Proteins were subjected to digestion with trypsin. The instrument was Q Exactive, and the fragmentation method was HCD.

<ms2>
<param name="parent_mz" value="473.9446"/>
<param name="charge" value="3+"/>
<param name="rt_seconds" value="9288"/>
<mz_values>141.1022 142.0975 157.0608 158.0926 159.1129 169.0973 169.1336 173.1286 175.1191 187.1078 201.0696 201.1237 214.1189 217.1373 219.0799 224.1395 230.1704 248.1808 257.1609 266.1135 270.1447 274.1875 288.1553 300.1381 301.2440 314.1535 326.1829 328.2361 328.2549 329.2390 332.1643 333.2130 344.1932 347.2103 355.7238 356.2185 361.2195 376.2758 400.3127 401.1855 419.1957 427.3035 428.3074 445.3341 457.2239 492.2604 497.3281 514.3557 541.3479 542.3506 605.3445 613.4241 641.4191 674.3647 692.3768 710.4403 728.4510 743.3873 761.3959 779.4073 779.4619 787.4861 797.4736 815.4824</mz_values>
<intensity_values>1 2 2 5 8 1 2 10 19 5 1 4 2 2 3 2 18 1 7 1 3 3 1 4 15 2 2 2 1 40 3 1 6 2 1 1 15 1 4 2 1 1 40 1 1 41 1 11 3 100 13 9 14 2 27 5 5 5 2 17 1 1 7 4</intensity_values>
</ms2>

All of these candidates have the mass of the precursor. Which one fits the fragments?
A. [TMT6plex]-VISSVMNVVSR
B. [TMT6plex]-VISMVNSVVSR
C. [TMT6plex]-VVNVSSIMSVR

Option C, [TMT6plex]-VVNVSSIMSVR. b and y ions with a match: 3 for A, 3 for B and 13 for C.

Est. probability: 99%
What each peak is:
y1-17 158.0926
internal VS-28 159.1129
internal VS-18 169.0973
internal SI-28 173.1286
y1 175.1191
internal VS 187.1078
internal MS-18 201.0696
internal SI 201.1237
internal VN 214.1189
internal MS 219.0799
intact tag 230.1704
y2-17 257.1609
internal SSI-18 270.1447
y2 274.1875
internal SSI 288.1553
a1 301.2440
internal SIM-18 314.1535
b1 329.2390
internal SIM 332.1643
y3-17 344.1932
y3 361.2195
a2 400.3127
internal SSIM 419.1957
b2 428.3074
y4 492.2604
a3 514.3557
b3 542.3506
y5 605.3445
a4 613.4241
b4 641.4191
y6-18 674.3647
y6 692.3768
b5-18 710.4403
b5 728.4510
y7-18 761.3959
y7 779.4073
a6 787.4861
b6-18 797.4736
b6 815.4824